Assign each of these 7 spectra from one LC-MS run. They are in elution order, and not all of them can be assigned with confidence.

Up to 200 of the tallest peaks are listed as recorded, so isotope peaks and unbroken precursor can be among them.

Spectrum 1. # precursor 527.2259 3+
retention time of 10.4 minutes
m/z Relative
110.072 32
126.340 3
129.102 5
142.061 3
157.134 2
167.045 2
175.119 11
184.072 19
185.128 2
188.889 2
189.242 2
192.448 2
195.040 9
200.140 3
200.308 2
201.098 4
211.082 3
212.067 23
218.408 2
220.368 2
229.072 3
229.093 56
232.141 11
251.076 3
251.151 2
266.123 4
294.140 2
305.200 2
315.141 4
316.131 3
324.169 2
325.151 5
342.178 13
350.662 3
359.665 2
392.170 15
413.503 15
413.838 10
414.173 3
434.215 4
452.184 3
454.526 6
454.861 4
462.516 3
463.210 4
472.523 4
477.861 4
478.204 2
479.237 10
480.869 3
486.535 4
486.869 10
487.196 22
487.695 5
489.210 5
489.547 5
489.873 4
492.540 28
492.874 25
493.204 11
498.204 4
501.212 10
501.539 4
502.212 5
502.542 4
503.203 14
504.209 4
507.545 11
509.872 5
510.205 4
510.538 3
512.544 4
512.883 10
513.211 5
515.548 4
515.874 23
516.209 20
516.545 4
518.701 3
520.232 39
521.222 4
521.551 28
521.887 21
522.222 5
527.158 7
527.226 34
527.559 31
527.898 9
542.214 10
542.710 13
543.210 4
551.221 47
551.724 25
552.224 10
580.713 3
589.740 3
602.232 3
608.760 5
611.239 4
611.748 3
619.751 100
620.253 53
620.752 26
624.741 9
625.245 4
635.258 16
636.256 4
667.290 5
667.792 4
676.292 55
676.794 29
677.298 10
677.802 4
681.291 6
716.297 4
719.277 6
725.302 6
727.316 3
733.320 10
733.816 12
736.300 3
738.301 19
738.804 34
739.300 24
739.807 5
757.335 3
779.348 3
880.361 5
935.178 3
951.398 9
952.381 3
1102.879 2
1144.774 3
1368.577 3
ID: no confident match

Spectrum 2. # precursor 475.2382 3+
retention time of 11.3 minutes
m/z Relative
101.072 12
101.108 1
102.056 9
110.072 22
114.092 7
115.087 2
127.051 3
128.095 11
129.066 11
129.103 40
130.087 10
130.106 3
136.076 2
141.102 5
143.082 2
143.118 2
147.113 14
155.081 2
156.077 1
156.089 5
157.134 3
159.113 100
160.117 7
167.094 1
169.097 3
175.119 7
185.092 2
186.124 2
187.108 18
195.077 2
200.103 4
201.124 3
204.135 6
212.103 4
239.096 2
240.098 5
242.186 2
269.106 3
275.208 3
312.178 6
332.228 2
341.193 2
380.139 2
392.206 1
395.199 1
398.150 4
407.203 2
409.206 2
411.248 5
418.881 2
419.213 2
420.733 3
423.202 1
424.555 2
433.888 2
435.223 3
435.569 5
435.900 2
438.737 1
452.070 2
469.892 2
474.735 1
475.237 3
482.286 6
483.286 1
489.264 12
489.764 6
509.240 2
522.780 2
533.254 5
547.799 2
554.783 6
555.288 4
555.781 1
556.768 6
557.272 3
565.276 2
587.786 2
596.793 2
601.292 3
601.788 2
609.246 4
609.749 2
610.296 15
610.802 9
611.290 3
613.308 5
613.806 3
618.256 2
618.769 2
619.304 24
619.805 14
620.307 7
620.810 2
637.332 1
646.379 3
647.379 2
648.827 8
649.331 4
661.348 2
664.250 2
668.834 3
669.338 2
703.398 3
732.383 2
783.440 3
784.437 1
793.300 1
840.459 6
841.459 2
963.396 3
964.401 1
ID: SVEMHH[+57.0215]EELKK
Reliability: 45%
Not ruled out: SVEMHHE[+57.0215]ELKK [15%]; SVEMHHEE[+57.0215]LKK [15%]; anything else [25%]
Too few site-determining ions to place the modification firmly.
Interpreted peaks (top candidate): 101.108 (imm(K)); 102.056 (imm(E)); 110.072 (imm(H)); 129.103 (y1-H2O); 130.087 (y1-NH3); 130.106 (y1-H2O 13C); 147.113 (y1); 159.113 (a2); 160.117 (a2 13C); 169.097 (b2-H2O); 187.108 (b2); 242.186 (LK internal); 269.106 (MH internal); 275.208 (y2); 380.139 (EMH-H2O internal); 398.150 (EMH internal); 420.733 (y6²⁺); 475.237 (precursor³⁺); 489.264 (y7²⁺); 489.764 (y7²⁺ 13C); 554.783 (y8²⁺); 555.288 (y8²⁺ 13C); 610.296 (y9-H2O²⁺); 610.802 (y9-H2O²⁺ 13C); 619.304 (y9²⁺); 619.805 (y9²⁺ 13C); 620.307 (y9²⁺ 13C2); 620.810 (y9²⁺ 13C3); 646.379 (y5); 668.834 (y10²⁺); 669.338 (y10²⁺ 13C); 840.459 (y6); 841.459 (y6 13C)

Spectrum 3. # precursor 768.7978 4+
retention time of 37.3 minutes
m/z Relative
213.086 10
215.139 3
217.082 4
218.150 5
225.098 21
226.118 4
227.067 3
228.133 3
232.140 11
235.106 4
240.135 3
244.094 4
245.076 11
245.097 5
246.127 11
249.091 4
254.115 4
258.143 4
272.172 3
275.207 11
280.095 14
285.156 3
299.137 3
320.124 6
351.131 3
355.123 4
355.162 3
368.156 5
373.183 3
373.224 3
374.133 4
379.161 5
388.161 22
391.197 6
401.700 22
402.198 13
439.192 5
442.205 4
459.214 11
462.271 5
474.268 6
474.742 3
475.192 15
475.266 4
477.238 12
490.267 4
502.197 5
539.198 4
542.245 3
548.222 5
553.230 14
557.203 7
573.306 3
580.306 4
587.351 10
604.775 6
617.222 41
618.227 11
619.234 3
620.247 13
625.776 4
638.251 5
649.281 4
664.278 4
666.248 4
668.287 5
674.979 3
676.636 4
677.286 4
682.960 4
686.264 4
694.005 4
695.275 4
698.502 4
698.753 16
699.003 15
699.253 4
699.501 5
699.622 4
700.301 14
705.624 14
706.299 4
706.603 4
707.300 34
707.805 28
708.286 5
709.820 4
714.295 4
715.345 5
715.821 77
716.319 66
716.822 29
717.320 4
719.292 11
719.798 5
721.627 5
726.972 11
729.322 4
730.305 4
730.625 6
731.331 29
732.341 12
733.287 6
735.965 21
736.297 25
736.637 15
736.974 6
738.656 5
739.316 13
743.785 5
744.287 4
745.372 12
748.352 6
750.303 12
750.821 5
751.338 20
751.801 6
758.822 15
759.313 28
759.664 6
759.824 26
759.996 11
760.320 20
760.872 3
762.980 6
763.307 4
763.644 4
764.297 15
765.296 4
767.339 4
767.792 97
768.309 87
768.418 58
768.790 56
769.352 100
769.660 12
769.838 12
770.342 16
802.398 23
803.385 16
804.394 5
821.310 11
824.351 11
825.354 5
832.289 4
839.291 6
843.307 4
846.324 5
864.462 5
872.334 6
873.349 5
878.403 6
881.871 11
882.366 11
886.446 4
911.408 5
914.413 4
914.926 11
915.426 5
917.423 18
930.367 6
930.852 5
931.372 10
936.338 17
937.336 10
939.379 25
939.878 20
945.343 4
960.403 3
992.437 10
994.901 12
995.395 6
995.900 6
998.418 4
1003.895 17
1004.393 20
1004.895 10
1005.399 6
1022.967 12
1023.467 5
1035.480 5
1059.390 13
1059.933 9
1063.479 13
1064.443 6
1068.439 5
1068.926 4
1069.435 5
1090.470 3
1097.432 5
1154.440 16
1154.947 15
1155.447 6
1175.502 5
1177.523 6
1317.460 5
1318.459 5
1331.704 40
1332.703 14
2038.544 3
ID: M[+15.9949]PEGADFGDEEDDDNKDEEDGPDEEKK with an M+1 precursor
Reliability: 99%
Interpreted peaks: 244.094 (GAD internal); 245.097 (b2); 258.143 (y4-H2O²⁺); 275.207 (y2); 320.124 (DFG internal); 355.162 (PEGA internal); 373.183 (y6²⁺); 374.133 (b3); 401.700 (y7²⁺); 402.198 (y7²⁺ 13C); 459.214 (y8²⁺); 502.197 (b5); 617.222 (b6); 618.227 (b6 13C); 619.234 (b6 13C2); 709.820 (y12²⁺); 736.297 (a7); 745.372 (y6); 764.297 (b7); 765.296 (b7 13C); 802.398 (y7); 821.310 (b8); 824.351 (y14²⁺); 873.349 (y15-NH3²⁺); 881.871 (y15²⁺); 882.366 (y15²⁺ 13C); 917.423 (y8); 930.367 (y16-H2O²⁺); 930.852 (y16-NH3²⁺); 936.338 (b9); 937.336 (b9 13C); 939.379 (y16²⁺); 939.878 (y16²⁺ 13C); 994.901 (y17-H2O²⁺); 995.395 (y17-H2O²⁺ 13C); 995.900 (y17-H2O²⁺ 13C2); 1003.895 (y17²⁺); 1004.393 (y17²⁺ 13C); 1004.895 (y17²⁺ 13C2); 1005.399 (y17²⁺ 13C3); 1154.440 (y20²⁺); 1154.947 (y20²⁺ 13C); 1155.447 (y20²⁺ 13C2); 1175.502 (y10)

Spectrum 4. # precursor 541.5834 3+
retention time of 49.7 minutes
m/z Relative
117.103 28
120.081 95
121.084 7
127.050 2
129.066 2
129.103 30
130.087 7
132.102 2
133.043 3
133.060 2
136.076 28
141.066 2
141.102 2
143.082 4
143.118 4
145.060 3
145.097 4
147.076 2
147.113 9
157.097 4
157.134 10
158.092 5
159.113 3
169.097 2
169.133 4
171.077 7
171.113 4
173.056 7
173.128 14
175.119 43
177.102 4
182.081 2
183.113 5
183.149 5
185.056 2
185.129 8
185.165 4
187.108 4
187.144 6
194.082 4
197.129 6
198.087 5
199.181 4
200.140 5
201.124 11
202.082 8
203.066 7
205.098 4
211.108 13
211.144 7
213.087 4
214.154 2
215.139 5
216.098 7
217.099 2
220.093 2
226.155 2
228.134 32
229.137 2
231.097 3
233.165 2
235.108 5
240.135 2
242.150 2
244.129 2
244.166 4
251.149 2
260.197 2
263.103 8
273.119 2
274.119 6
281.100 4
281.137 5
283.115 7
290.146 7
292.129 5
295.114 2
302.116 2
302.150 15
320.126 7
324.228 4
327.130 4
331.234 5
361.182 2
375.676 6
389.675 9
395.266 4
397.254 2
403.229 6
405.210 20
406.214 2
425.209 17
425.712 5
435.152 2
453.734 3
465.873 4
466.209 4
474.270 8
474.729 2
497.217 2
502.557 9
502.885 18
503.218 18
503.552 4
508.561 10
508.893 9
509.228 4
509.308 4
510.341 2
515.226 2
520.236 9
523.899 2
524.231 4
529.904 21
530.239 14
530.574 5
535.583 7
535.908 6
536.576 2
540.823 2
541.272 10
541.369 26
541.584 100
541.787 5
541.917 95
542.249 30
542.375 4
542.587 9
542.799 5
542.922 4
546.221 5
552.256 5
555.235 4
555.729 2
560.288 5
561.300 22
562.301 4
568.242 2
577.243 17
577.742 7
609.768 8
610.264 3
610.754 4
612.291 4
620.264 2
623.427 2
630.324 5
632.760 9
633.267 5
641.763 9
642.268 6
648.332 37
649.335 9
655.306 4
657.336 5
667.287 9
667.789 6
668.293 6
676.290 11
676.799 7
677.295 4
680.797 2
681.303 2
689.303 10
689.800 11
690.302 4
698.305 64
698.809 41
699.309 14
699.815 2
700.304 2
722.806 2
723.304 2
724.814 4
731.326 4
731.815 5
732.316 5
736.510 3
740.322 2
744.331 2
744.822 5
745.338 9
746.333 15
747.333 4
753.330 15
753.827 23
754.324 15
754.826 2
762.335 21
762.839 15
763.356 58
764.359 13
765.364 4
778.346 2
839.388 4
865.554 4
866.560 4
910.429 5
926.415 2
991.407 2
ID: VQLEAAQVPEDTER plus a calcium ion in place of two protons (+37.947 Da), site not determined
Reliability: 90%
Interpreted peaks: 158.092 (y1-NH3); 175.119 (y1); 200.140 (a2); 211.108 (b2-NH3); 228.134 (b2); 229.137 (b2 13C); 405.210 (y3); 406.214 (y3 13C); 465.873 (y12³⁺); 466.209 (y12³⁺ 13C); 508.561 (y13³⁺); 508.893 (y13³⁺ 13C); 509.228 (y13³⁺ 13C2); 520.236 (y4); 535.583 (precursor-H2O³⁺); 535.908 (precursor-NH3³⁺); 541.584 (precursor³⁺); 541.917 (precursor³⁺ 13C); 542.249 (precursor³⁺ 13C2); 542.587 (precursor³⁺ 13C3); 632.760 (y11-H2O²⁺); 633.267 (y11-H2O²⁺ 13C); 641.763 (y11²⁺); 642.268 (y11²⁺ 13C); 689.303 (y12-H2O²⁺); 689.800 (y12-NH3²⁺); 690.302 (y12-NH3²⁺ 13C); 698.305 (y12²⁺); 698.809 (y12²⁺ 13C); 699.309 (y12²⁺ 13C2); 699.815 (y12²⁺ 13C3); 746.333 (y6); 747.333 (y6 13C); 753.330 (y13-H2O²⁺); 753.827 (y13-NH3²⁺); 754.324 (y13-NH3²⁺ 13C); 754.826 (y13-NH3²⁺ 13C2); 762.335 (y13²⁺); 762.839 (y13²⁺ 13C); 778.346 (b7)

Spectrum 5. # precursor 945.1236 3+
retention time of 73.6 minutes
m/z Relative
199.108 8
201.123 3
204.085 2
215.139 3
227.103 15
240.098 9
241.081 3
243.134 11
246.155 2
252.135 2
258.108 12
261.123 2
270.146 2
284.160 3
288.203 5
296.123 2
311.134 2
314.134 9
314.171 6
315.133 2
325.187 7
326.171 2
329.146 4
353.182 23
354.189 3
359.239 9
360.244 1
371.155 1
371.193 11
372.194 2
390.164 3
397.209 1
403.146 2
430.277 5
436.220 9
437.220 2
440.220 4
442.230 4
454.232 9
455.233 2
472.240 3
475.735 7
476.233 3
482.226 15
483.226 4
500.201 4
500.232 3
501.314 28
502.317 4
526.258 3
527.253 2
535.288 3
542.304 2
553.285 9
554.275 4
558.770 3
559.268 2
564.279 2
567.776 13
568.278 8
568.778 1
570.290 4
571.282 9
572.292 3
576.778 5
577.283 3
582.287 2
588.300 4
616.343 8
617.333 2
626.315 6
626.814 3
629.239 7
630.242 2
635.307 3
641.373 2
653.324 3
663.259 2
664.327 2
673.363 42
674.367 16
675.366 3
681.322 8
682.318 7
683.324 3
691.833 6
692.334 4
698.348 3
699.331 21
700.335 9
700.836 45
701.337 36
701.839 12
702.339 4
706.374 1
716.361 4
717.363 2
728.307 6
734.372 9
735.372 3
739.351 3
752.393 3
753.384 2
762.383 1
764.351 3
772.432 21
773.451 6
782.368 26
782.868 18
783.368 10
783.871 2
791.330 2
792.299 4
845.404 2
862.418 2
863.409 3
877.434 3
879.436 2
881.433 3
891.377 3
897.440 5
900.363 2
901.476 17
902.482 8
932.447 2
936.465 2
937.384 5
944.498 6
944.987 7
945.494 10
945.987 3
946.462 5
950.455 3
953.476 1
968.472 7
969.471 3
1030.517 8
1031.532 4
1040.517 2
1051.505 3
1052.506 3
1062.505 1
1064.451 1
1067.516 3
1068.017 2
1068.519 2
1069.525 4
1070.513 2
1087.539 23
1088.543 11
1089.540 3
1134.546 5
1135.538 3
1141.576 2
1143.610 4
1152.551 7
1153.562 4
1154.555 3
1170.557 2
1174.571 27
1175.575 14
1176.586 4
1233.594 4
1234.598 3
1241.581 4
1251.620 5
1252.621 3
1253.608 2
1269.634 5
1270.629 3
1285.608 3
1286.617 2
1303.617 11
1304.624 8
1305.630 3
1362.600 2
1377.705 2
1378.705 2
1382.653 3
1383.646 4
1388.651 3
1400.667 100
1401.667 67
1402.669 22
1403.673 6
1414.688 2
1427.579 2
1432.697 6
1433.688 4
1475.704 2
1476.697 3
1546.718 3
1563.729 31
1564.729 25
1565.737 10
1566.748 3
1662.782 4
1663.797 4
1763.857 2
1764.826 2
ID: EQLEAQPTATTVYPESGEEVGDAAALR with an M+1 precursor
Reliability: 99%
Interpreted peaks: 199.108 (PT internal); 201.123 (TV internal); 215.139 (LE-CO internal); 227.103 (PE internal); 240.098 (b2-H2O); 241.081 (b2-NH3); 243.134 (LE internal); 252.135 (PTA-H2O internal); 258.108 (b2); 261.123 (YP internal); 270.146 (PTA internal); 288.203 (y2); 296.123 (PES-H2O internal); 311.134 (EAQ-H2O internal); 314.134 (PES internal); 314.171 (LEA internal); 315.133 (GDAA internal); 329.146 (EAQ internal); 353.182 (b3-H2O); 354.189 (b3-H2O 13C); 359.239 (y3); 360.244 (y3 13C); 371.155 (PESG internal); 371.193 (b3); 372.194 (b3 13C); 390.164 (YPE internal); 403.146 (ESGE internal); 430.277 (y4); 442.230 (QLEA internal); 472.240 (a4); 482.226 (b4-H2O); 483.226 (b4-H2O 13C); 500.201 (PESGE internal); 500.232 (b4); 501.314 (y5); 502.317 (y5 13C); 616.343 (y6); 629.239 (PESGEE internal); 630.242 (PESGEE internal 13C); 673.363 (y7); 674.367 (y7 13C); 675.366 (y7 13C2); 681.322 (b6-H2O); 691.833 (y14-H2O²⁺); 692.334 (y14-H2O²⁺ 13C); 699.331 (b6); 700.335 (b6 13C); 700.836 (y14²⁺); 701.337 (y14²⁺ 13C); 701.839 (y14²⁺ 13C2); 702.339 (y14²⁺ 13C3); 772.432 (y8); 782.368 (y15²⁺); 782.868 (y15²⁺ 13C); 783.368 (y15²⁺ 13C2); 783.871 (y15²⁺ 13C3); 897.440 (b8); 901.476 (y9); 902.482 (y9 13C); 950.455 (b9-H2O); 968.472 (b9); 969.471 (b9 13C); 1030.517 (y10); 1051.505 (b10-H2O); 1052.506 (b10-H2O 13C); 1067.516 (y21²⁺); 1068.017 (y21²⁺ 13C); 1068.519 (y21²⁺ 13C2); 1069.525 (b10); 1070.513 (y11-NH3); 1087.539 (y11); 1088.543 (y11 13C); 1089.540 (y11 13C2); 1152.551 (b11-H2O); 1153.562 (b11-H2O 13C); 1154.555 (b11-H2O 13C2); 1170.557 (b11); 1174.571 (y12); 1175.575 (y12 13C); 1176.586 (y12 13C2); 1251.620 (b12-H2O); 1252.621 (b12-H2O 13C); 1269.634 (b12); 1270.629 (b12 13C); 1285.608 (y13-H2O); 1286.617 (y13-H2O 13C); 1303.617 (y13); 1304.624 (y13 13C); 1305.630 (y13 13C2); 1382.653 (y14-H2O); 1383.646 (y14-NH3); 1400.667 (y14); 1401.667 (y14 13C); 1402.669 (y14 13C2); 1403.673 (y14 13C3); 1414.688 (b13-H2O); 1432.697 (b13); 1433.688 (b13 13C); 1563.729 (y15); 1564.729 (y15 13C); 1565.737 (y15 13C2); 1566.748 (y15 13C3); 1763.857 (y17)

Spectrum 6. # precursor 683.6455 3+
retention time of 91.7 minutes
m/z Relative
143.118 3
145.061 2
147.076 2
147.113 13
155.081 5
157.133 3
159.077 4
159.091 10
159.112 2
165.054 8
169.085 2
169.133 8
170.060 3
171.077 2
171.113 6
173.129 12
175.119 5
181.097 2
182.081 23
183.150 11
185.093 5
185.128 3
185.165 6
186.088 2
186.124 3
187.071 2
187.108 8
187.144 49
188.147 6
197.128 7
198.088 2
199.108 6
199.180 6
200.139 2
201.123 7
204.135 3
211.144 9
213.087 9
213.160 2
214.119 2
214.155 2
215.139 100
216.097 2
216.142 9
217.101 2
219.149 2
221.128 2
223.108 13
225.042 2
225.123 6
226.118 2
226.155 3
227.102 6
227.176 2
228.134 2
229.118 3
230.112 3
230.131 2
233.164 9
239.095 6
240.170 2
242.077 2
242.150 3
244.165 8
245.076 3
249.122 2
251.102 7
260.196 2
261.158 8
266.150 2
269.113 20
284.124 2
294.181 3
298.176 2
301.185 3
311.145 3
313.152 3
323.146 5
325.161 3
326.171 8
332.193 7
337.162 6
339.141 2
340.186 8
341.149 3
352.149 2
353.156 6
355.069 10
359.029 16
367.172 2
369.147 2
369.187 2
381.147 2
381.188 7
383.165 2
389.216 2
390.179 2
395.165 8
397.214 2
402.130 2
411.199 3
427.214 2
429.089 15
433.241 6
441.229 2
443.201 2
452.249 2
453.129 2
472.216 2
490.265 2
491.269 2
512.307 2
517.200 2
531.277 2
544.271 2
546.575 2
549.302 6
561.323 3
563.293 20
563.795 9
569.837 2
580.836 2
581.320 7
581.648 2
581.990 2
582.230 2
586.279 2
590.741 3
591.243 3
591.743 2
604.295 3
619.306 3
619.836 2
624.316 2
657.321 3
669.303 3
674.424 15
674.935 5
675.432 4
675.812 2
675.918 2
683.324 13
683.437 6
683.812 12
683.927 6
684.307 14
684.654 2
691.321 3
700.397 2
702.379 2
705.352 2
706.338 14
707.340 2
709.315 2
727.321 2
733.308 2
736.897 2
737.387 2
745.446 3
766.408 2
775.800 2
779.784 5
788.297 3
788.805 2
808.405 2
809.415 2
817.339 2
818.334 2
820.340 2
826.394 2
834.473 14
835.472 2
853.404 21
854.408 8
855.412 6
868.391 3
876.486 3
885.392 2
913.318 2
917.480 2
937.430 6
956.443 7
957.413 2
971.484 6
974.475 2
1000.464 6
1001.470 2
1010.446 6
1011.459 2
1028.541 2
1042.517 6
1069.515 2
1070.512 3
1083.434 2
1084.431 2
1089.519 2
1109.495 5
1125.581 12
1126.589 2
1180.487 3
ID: TIGGGDDAFNTFFSE[+57.0215]TGAGK
Reliability: 40%
Not ruled out: anything else [60%]
Interpreted peaks: 147.113 (y1); 186.088 (GAG internal); 186.124 (y2-H2O); 187.108 (y2-NH3); 187.144 (a2); 188.147 (a2 13C); 197.128 (b2-H2O); 204.135 (y2); 215.139 (b2); 216.142 (b2 13C); 228.134 (IGG internal); 230.112 (TGA internal); 244.165 (a3); 332.193 (y4); 433.241 (y5); 619.306 (y6); 706.338 (y7); 707.340 (y7 13C); 853.404 (y8); 854.408 (y8 13C); 855.412 (y8 13C2); 1000.464 (y9); 1001.470 (y9 13C)

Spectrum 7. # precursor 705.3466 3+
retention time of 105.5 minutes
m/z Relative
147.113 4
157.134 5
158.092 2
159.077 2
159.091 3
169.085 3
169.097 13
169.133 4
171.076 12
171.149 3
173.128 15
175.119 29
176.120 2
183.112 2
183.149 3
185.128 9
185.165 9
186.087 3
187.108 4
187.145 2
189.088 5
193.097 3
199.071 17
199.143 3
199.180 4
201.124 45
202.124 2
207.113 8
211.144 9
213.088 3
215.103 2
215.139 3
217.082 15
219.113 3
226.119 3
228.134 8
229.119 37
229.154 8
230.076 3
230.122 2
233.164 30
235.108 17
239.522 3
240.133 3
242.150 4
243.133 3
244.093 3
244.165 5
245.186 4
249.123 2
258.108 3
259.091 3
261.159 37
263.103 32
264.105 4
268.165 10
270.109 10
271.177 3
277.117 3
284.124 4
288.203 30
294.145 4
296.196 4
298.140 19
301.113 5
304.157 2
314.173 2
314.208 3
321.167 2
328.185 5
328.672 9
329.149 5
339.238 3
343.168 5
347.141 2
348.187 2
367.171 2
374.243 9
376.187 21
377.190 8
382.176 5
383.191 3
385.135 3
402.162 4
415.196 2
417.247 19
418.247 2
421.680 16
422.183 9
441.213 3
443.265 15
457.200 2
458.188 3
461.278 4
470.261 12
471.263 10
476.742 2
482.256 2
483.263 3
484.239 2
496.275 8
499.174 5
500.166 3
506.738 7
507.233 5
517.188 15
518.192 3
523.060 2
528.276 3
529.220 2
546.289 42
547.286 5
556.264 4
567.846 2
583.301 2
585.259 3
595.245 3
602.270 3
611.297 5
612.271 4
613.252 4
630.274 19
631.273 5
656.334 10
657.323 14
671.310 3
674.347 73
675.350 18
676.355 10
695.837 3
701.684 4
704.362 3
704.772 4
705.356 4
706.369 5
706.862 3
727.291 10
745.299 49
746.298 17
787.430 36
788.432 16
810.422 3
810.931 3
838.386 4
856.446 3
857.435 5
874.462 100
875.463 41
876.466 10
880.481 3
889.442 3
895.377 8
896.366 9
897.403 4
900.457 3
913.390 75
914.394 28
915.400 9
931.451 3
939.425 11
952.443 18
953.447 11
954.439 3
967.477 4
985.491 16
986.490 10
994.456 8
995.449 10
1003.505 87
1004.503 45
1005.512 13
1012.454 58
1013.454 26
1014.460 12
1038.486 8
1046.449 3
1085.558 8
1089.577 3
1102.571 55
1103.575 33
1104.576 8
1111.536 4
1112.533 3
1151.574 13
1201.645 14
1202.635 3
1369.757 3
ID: N[+0.9840]TANDIDPAVVESLQEELR
Reliability: 99%
Interpreted peaks: 158.092 (y1-NH3); 169.097 (PA internal); 171.149 (VV-CO internal); 173.128 (SL-CO internal); 175.119 (y1); 176.120 (y1 13C); 183.112 (SL-H2O internal); 186.087 (AN internal); 189.088 (a2); 199.071 (b2-H2O); 199.143 (VV internal); 201.124 (SL internal); 213.088 (DP internal); 215.139 (EL-CO internal); 217.082 (b2); 229.119 (DI internal); 230.076 (ND internal); 230.122 (DI internal 13C); 242.150 (LQ internal); 243.133 (EL internal); 258.108 (QE internal); 259.091 (EE internal); 268.165 (PAV internal); 270.109 (b3-H2O); 271.177 (y2-NH3); 284.124 (DPA internal); 288.203 (y2); 301.113 (AND internal); 328.185 (VVE internal); 328.672 (y5-H2O²⁺); 383.191 (DPAV internal); 385.135 (b4-NH3); 402.162 (b4); 417.247 (y3); 418.247 (y3 13C); 458.188 (NDID internal); 496.275 (PAVVE internal); 499.174 (b5-H2O); 500.166 (b5-NH3); 517.188 (b5); 518.192 (b5 13C); 528.276 (y4-H2O); 546.289 (y4); 613.252 (b6-NH3); 630.274 (b6); 631.273 (b6 13C); 656.334 (y5-H2O); 657.323 (y5-NH3); 674.347 (y5); 675.350 (y5 13C); 676.355 (y5 13C2); 727.291 (b7-H2O); 745.299 (b7); 746.298 (b7 13C); 787.430 (y6); 788.432 (y6 13C); 856.446 (y7-H2O); 857.435 (y7-NH3); 874.462 (y7); 875.463 (y7 13C); 876.466 (y7 13C2); 895.377 (b9-H2O); 896.366 (b9-NH3); 913.390 (b9); 914.394 (b9 13C); 915.400 (b9 13C2); 985.491 (y8-H2O); 986.490 (y8-H2O 13C); 994.456 (b10-H2O); 1003.505 (y8); 1004.503 (y8 13C); 1005.512 (y8 13C2); 1012.454 (b10); 1013.454 (b10 13C); 1014.460 (b10 13C2); 1102.571 (y9); 1103.575 (y9 13C); 1104.576 (y9 13C2); 1111.536 (b11); 1112.533 (b11 13C); 1201.645 (y10)

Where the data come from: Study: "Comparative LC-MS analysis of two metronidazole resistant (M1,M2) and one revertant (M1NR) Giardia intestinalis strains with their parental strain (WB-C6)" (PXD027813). The material is from Giardia lamblia ATCC 50803. Recorded for this sample: material: trophozoite cells; medium: TYI-S-33; strain: WB-C6; genotype: parental, metronidazole sensitive. Proteins were subjected to digestion with trypsin. Precursors were fragmented using HCD; instrument: Q Exactive Plus.